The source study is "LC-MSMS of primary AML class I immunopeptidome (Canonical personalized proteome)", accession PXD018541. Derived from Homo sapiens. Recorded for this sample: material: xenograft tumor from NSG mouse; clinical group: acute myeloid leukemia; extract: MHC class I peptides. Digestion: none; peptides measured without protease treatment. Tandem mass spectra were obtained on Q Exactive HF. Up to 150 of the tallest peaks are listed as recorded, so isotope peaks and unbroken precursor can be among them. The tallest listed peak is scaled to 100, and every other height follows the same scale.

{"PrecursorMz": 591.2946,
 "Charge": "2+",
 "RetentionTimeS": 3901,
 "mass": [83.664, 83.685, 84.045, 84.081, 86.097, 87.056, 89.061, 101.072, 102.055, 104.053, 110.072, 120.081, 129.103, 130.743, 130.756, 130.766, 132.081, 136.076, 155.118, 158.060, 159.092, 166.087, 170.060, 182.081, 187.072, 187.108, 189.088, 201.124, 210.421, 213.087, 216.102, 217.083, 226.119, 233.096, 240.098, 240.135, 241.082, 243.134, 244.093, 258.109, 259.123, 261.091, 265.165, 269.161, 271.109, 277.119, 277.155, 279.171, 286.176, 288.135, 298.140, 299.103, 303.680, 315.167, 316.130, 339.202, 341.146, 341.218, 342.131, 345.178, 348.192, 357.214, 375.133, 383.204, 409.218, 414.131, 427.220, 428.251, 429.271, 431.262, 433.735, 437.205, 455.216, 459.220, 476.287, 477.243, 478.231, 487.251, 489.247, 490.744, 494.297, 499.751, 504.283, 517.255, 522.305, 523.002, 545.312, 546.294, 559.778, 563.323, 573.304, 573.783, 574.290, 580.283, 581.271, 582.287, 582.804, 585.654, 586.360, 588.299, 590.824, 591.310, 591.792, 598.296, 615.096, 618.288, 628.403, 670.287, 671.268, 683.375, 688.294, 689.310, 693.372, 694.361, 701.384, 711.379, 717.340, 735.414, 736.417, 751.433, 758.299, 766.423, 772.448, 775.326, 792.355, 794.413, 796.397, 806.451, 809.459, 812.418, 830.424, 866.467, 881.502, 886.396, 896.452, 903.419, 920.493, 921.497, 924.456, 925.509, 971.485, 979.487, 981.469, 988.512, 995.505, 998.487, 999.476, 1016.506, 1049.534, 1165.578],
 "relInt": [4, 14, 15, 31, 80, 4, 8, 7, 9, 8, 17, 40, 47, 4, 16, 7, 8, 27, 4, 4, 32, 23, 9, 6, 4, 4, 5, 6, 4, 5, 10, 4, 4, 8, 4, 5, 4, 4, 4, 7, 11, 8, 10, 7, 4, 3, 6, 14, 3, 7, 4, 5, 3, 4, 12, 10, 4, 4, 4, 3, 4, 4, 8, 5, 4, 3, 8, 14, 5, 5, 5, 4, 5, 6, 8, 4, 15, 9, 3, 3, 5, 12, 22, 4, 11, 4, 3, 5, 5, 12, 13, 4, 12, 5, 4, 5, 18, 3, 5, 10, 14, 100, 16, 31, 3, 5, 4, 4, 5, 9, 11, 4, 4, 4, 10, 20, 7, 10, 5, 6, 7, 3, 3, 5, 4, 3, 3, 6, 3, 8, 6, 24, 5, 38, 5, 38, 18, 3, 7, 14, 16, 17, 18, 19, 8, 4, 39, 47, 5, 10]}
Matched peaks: 166.087 (y1), 279.171 (y2), 494.297 (y4), 751.433 (y6), 866.467 (y7), 433.735 (y7^2), 995.505 (y8), 316.130 (b2), 688.294 (b5), 775.326 (b6), 903.419 (b7), 1016.506 (b8), 476.287 (y4-H2O), 489.247 (y8-H2O^2), 670.287 (b5-H2O), 671.268 (b5-NH3), 758.299 (b6-NH3), 886.396 (b7-NH3), 998.487 (b8-H2O), 999.476 (b8-NH3), 499.751 (b8-H2O^2), 288.135 (a2), 988.512 (a8), 582.287 (prec-H2O^2), 345.178 (int(KES)), 84.045 (E-H2O immonium), 84.081 (K-NH3 immonium), 86.097 (L/I immonium), 102.055 (E immonium), 120.081 (F immonium), 159.092 (W immonium)
Likeliest peptide: WEDKESKIF
Confidence in the match: firm, 99%
Modifications: none; Precursor error: -1.5 ppm; Share of listed intensity explained: 35%; Cleavages seen: 7 of 8; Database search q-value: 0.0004; From protein: Transcription factor ETV6 (ETV6, P41212); Protein positions: 360-368; Species: Homo sapiens; Order not shown by the fragments: K4-E5